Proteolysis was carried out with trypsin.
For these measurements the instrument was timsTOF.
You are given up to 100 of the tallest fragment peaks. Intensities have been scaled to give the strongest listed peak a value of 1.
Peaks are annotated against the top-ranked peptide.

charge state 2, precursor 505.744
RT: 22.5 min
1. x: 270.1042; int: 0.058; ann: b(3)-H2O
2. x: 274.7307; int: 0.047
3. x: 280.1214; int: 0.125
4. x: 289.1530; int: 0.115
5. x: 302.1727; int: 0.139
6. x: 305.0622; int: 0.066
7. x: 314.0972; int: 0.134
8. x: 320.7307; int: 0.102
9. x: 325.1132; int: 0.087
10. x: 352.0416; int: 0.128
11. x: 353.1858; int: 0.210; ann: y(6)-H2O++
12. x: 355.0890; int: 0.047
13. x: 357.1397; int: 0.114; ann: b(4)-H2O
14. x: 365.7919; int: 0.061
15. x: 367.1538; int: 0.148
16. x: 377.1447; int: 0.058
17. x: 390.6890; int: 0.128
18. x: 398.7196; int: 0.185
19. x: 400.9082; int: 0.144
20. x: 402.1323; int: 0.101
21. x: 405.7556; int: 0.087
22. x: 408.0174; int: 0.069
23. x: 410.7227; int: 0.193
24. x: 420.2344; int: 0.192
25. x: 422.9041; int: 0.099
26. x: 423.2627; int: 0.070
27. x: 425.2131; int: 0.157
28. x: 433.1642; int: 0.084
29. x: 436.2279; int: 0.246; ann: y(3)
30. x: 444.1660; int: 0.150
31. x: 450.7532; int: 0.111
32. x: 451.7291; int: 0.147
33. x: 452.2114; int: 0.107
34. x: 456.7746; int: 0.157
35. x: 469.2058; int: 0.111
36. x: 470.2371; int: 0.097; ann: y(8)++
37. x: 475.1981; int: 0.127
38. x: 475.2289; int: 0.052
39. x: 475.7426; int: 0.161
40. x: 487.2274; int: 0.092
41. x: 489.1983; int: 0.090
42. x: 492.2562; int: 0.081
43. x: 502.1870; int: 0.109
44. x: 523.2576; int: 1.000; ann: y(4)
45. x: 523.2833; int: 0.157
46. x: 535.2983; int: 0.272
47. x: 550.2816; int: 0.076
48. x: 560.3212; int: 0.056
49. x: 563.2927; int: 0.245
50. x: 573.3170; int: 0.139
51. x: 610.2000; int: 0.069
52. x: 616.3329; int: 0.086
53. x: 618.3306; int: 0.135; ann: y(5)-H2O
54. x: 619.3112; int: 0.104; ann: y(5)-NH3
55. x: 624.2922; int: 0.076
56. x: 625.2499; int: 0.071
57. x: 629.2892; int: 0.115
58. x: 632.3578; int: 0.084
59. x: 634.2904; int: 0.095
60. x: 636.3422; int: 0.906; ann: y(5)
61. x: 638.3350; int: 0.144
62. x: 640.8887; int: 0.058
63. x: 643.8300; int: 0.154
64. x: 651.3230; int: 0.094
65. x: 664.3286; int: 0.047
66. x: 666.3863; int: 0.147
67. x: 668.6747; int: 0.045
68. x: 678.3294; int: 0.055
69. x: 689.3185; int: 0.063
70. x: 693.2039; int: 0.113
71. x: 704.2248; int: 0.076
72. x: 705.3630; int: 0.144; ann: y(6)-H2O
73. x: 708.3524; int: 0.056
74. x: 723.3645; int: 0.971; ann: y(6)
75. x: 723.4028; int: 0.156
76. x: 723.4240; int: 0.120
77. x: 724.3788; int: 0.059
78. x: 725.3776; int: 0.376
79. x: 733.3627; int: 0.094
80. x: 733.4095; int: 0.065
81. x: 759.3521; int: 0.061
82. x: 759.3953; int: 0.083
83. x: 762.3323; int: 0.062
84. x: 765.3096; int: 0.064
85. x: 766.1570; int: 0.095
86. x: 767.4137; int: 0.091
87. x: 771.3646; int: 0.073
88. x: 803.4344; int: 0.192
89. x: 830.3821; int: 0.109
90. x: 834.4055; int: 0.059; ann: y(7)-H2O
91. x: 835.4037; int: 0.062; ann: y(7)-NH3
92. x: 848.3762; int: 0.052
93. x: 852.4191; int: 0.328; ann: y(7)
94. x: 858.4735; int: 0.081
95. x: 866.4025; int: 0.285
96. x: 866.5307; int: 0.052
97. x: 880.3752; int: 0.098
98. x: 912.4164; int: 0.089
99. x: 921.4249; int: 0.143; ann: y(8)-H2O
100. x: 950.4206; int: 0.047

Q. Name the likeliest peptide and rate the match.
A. ASESISFNR (prob. 99%)

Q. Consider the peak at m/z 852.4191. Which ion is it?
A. For m/z 852.4191, the assignment is y(7): the last 7 residues (ESISFNR), charge 1+.

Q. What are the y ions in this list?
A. y3, y4, y5, y6, y7 and y8.